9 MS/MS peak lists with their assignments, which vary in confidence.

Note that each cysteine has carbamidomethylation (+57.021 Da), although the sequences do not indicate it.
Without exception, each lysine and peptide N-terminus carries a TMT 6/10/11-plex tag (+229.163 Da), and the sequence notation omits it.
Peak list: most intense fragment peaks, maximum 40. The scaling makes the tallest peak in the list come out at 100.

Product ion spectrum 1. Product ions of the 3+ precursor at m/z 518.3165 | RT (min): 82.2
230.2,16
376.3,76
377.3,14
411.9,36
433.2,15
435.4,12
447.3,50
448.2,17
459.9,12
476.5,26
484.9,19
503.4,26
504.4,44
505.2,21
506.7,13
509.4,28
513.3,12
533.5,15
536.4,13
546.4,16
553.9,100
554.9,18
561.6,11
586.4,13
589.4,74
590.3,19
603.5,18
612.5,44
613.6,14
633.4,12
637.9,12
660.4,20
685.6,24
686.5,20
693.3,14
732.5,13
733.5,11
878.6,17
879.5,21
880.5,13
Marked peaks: {"y1": 376.3, "y2": 433.2, "y3": 546.4, "y4": 693.3, "b5 2+": 504.4, "b7 2+": 589.4, "y1 isotope": 377.3}
Ranked matches: {"DKGTM[+15.9949]LGK": "45%", "KSMDSIGK": "10%"}
Different peptides fit this precursor.
Observed mass: 1551.928 Da

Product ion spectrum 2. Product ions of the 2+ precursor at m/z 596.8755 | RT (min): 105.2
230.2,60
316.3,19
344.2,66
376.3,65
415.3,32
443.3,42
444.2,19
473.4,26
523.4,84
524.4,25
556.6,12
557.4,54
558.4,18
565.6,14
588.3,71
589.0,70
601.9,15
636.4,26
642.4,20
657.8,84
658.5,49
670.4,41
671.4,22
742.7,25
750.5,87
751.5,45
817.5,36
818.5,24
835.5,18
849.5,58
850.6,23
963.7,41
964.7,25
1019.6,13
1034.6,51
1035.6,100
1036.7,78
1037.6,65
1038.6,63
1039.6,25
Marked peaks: {"y1": 376.3, "y2": 523.4, "b3": 556.6, "b5": 670.4, "b6": 817.5, "a5": 642.4, "p-H2O 2+": 588.3, "y2 isotope": 524.4, "b5 isotope": 671.4, "b6 isotope": 818.5}
Ranked matches: {"INVGGFK": "25%", "LNVGGFK": "25%"}
The sequence fits with Ile and with Leu.
Observed mass: 1191.736 Da

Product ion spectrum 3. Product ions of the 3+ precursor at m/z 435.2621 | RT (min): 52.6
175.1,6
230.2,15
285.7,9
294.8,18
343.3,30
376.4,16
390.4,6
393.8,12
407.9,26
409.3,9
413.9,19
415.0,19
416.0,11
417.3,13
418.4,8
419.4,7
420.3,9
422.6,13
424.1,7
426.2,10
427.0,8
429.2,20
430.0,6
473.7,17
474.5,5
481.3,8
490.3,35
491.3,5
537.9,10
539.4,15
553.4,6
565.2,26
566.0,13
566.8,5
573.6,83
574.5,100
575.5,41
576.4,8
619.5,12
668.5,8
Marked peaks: {"y1": 376.4, "y3": 490.3, "y4": 619.5, "y7 2+": 481.3, "b3 2+": 285.7, "b5 2+": 407.9, "b3-NH3": 553.4, "b4-NH3": 668.5, "b1 or b4 2+": 343.3, "y3 isotope": 491.3}
Ranked matches: {"IARDEGGK": "85%"}
Modified residues: only the fixed ones; Error: -1.3 ppm; Observed mass: 1302.764 Da

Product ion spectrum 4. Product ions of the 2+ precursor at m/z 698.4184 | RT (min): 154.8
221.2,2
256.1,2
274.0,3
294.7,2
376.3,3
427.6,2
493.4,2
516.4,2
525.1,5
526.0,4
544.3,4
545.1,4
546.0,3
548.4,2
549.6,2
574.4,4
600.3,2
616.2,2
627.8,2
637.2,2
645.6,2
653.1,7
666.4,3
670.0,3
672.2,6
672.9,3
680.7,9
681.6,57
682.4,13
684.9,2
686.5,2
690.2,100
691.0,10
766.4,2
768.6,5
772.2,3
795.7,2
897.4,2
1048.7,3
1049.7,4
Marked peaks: no ion series assigned
Ranked matches: no reliable match
Observed mass: 1394.822 Da

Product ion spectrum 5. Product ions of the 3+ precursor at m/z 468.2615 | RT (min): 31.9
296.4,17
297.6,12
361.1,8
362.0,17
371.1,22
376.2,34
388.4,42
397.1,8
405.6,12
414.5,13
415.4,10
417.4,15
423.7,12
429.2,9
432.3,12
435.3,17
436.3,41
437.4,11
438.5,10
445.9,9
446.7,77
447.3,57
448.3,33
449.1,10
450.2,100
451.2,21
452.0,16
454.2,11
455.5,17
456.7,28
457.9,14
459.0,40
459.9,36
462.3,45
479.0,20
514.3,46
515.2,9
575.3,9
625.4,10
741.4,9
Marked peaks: {"y1": 376.2, "y2": 447.3, "y3": 575.3, "y6 2+": 446.7, "b2": 454.2, "b5": 741.4, "b5 2+": 371.1, "b7 2+": 479.0, "b8 2+": 514.3, "p-H2O 3+": 462.3}
Ranked matches: {"HSGTESQAK": "80%"}
Observed mass: 1401.763 Da

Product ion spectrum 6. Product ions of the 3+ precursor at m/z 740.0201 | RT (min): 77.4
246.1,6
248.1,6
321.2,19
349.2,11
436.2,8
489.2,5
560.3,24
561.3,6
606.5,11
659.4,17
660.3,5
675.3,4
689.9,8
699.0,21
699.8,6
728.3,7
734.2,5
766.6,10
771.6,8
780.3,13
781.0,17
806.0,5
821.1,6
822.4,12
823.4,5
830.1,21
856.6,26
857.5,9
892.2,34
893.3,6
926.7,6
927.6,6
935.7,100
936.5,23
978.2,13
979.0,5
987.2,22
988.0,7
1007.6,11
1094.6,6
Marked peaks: no ion series assigned
Ranked matches: no peptide assigned
Observed mass: 2217.038 Da

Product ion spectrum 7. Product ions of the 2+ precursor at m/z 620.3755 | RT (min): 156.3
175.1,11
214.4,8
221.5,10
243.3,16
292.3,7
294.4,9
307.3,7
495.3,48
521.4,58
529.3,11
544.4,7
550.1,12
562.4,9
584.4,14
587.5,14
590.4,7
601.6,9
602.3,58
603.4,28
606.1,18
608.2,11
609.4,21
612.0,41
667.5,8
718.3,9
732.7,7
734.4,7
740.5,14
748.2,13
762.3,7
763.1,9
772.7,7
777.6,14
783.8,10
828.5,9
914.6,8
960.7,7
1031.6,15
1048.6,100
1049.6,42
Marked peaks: no ion series assigned
Ranked matches: no confident match
Observed mass: 1238.736 Da

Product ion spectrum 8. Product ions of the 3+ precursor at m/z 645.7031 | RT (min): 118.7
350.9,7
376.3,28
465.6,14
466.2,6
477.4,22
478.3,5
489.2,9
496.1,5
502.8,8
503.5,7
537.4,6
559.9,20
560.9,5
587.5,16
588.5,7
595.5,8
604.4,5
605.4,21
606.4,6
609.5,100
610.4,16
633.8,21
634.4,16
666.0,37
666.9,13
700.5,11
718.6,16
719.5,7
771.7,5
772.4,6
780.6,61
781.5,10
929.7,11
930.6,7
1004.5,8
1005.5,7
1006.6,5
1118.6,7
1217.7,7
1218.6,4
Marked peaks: no ion series assigned
Ranked matches: unidentified
Observed mass: 1934.087 Da

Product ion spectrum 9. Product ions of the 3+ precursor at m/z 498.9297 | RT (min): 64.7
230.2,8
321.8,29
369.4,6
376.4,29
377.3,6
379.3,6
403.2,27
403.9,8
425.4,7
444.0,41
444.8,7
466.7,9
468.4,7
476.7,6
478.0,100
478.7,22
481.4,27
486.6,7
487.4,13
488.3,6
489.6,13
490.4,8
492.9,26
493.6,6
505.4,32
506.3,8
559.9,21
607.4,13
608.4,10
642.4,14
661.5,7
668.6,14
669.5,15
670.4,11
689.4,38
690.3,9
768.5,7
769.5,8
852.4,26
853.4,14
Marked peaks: {"y1": 376.4, "y2": 505.4, "y3": 642.4, "y3 2+": 321.8, "y4 2+": 403.2, "b4": 689.4, "b5": 852.4, "b7 2+": 559.9, "p-H2O 3+": 492.9, "y1 isotope": 377.3, "y2 isotope": 506.3, "b4 isotope": 690.3, "b5 isotope": 853.4}
Ranked matches: {"GICEYHEK at M+1": "25%", "TSHSDSSIYLR": "15%"}
Different peptides fit this precursor.
Observed mass: 1493.767 Da (M+1 peak)

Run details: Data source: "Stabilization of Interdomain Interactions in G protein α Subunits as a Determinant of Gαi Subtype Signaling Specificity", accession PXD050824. Sample: Homo sapiens. Proximity-labeling proteomics compared the interaction partners of the closely related G protein subunits Gαi1 and Gαi2 to explain why Gαi1 engages targets such as PDZ-RhoGEF more strongly. Labeled proteins were digested on bead, multiplexed with TMT 11-plex and fractionated, so each run mixes all conditions. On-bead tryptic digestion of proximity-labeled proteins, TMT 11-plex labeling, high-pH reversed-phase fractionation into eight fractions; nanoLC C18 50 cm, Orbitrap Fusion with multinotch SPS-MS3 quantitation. Digestion was done with trypsin. Peptides were fragmented with CID and the spectra were recorded on Orbitrap Fusion. Low-resolution MS/MS; allow 0.5 m/z on fragment masses.